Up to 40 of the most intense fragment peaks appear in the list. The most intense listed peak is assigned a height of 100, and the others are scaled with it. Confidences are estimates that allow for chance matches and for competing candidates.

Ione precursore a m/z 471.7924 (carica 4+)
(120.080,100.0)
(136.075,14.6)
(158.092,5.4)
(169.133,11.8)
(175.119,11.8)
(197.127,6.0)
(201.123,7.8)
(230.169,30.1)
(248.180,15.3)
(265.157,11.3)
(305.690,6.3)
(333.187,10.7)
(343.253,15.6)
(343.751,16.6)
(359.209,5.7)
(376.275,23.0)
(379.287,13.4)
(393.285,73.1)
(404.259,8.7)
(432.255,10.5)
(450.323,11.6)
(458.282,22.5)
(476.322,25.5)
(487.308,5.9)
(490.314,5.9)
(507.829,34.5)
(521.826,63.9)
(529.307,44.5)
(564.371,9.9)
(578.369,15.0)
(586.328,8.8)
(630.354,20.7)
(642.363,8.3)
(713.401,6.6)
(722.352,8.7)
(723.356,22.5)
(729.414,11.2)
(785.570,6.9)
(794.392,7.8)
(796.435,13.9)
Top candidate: [TMT6plex]-K[TMT6plex]VVPC[Carbamidomethyl]LVTPVTGR - confident
Chemical formula: C79[13C]8H152N20[15N]2O21S
Calculated mass: 1883.1432 Da
Share of listed intensity explained: 46%
Bond coverage: 9 of 12
Protein's organism: Homo sapiens
Observed mass: 1883.140 Da
Order not shown by the fragments: K1-V2, P4-C5, T11-G12
Matched peaks: 393.285 b3(2+), 521.826 b5(2+), 529.307 y5, 230.169 tag ion, 630.354 y6, 343.751 b2(2+), 578.369 b6(2+), 169.133 internal VP-28, 175.119 y1, 265.157 y5(2+), 333.187 y3, 432.255 y4, 201.123 internal VT, 785.570 b3, 197.127 internal VP, 158.092 y1-17

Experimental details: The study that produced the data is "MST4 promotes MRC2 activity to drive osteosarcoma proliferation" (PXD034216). This sample is of Homo sapiens origin. Proteolysis was carried out with trypsin. Instrument: Orbitrap Fusion (fragmentation by HCD).